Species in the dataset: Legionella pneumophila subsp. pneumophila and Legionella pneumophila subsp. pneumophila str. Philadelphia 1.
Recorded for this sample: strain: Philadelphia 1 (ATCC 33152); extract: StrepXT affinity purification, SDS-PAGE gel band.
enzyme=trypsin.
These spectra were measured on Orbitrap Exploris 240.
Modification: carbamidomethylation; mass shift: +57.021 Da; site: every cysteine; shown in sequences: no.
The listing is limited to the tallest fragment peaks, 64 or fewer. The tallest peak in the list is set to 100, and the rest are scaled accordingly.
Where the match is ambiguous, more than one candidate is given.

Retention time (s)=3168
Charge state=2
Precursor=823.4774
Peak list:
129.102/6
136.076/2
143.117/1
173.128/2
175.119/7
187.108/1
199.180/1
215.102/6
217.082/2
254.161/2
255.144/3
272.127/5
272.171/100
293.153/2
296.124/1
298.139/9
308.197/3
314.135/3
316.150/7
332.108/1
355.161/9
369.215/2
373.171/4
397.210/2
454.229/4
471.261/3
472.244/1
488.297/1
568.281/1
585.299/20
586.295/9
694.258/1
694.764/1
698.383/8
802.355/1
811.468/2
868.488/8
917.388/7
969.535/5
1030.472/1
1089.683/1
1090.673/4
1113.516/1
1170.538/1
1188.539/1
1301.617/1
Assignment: not identified